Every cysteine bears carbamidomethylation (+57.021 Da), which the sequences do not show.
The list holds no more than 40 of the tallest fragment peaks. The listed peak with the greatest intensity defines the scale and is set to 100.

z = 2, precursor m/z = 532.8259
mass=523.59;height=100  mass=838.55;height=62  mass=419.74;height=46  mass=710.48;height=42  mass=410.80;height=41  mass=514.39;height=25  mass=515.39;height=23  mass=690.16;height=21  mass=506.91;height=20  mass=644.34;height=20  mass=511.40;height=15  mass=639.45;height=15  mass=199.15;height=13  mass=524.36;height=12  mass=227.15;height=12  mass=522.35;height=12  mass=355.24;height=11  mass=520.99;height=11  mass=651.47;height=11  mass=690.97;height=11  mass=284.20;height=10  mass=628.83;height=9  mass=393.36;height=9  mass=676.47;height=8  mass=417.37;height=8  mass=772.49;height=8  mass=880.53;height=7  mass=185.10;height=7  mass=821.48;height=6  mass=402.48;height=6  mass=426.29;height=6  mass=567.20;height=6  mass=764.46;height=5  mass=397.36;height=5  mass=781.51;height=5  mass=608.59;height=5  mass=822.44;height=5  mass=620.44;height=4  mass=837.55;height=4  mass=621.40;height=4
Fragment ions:
185.10,y1+
199.15,a2+
227.15,b2+
284.20,y2+
355.24,b3+
397.36,y3+
419.74,y7++
426.29,b4+
511.40,y4+
523.59,parent-H2O++
639.45,y5+
651.47,b6-NH3+
710.48,y6+
764.46,b7-NH3+
781.51,b7+
821.48,y7-NH3+
838.55,y7+
880.53,b8+
Rank 1: LIQAQNLVR[Label:13C(6)15N(4)] 0.50 or LIQAQNIVR[Label:13C(6)15N(4)] 0.50
The sequence fits with Ile and with Leu.
Precursor neutral mass: 1063.637 Da

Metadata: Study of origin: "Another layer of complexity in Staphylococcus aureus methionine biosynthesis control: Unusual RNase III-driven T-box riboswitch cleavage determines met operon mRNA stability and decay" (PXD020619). The specimen is from Staphylococcus aureus subsp. aureus str. Newman. Sample conditions: strain: Newman; material: cells; medium: chemically defined medium without methionine; treatment: methionine addition after methionine deprivation; dose: 10 mM methionine. Peptides were produced with trypsin as the protease. Fragment masses are of low resolution, good to about 0.5 m/z.